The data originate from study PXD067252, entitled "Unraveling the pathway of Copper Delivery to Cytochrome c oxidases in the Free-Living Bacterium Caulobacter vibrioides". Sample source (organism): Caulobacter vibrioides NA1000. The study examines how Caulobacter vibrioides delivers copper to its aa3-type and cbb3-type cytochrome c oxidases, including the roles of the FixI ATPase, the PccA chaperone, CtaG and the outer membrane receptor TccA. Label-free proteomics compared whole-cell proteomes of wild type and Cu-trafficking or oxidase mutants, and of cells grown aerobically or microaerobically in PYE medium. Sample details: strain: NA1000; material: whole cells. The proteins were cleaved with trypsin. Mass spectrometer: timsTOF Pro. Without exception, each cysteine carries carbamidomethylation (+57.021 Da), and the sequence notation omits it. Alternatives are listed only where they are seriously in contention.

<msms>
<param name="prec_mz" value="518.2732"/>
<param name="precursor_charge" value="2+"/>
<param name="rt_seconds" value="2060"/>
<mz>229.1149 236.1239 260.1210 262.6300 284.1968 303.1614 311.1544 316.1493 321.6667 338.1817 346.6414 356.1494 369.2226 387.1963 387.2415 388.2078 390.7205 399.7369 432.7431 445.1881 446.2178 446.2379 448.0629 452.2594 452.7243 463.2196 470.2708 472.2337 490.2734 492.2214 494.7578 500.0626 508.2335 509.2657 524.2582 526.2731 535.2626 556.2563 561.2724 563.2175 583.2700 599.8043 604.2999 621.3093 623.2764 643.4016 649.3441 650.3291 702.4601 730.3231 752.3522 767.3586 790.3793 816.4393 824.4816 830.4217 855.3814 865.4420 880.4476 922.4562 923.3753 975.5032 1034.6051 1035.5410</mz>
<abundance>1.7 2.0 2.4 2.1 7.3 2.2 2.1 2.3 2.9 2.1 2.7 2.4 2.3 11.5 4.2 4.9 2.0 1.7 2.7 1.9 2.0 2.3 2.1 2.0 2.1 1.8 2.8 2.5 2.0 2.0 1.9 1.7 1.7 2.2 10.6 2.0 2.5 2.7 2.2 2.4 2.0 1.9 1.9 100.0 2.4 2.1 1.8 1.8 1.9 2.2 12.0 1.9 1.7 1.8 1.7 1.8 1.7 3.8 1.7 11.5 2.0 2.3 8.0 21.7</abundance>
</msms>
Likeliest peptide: LGLMPHPDR
Probability correct: 99%
PTMs: none
Precursor mass error: -1.2 ppm
Matched intensity: 62%
Backbone bonds with an ion: 6 of 8
Protein's organism: Caulobacter vibrioides
Neutral mass: 1034.532 Da
Termini: one end was not made by the enzyme
Order not shown by the fragments: P7-R9
Peak assignments:
387.1963: y_3
524.2582: y_4
262.6300: y_4(2+)
621.3093: y_5
311.1544: y_5(2+)
752.3522: y_6
865.4420: y_7
922.4562: y_8
284.1968: b_3
649.3441: b_6
452.7243: y_8-H2O(2+)
509.2657: parent-H2O(2+)
1035.5410: parent